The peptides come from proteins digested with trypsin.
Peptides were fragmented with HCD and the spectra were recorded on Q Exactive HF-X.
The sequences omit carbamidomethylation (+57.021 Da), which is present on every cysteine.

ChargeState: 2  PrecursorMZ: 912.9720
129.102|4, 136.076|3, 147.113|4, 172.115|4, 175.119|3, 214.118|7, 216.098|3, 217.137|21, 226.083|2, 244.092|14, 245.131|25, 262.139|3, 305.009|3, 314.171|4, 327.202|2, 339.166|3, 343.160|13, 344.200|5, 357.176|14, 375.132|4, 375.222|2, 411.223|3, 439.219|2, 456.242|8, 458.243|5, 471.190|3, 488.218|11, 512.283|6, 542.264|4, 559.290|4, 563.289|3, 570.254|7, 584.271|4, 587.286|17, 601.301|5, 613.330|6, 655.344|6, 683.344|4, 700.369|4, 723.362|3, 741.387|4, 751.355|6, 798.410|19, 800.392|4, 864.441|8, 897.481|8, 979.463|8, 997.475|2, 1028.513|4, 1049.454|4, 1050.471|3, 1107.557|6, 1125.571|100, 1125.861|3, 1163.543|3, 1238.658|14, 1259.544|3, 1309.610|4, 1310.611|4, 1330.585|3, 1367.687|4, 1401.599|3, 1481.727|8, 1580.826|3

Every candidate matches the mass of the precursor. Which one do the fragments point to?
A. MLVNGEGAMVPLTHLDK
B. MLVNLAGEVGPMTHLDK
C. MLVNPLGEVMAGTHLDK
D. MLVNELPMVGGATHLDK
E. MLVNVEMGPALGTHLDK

Answer: D
Matched ions (b and y): 12 for A, 12 for B, 12 for C, 19 for D and 12 for E.

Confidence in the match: firm, 99%
Fragment assignments:
147.113: y1
262.139: y2
375.222: y3
512.283: y4
613.330: y5
741.387: y7
798.410: y8
897.481: y9
1028.513: y10
1125.571: y11
563.289: y11++
1238.658: y12
1367.687: y13
1481.727: y14
245.131: b2
344.200: b3
458.243: b4
587.286: b5
700.369: b6
129.102: y1-H2O
1107.557: y11-H2O
570.254: b5-NH3
683.344: b6-NH3
217.137: a2
559.290: a5
214.118: internal VN
216.098: internal NE-CO
226.083: internal NE-H2O
244.092: internal NE
327.202: internal LVN
339.166: internal NEL-H2O
343.160: internal VNE
357.176: internal NEL
456.242: internal LVNE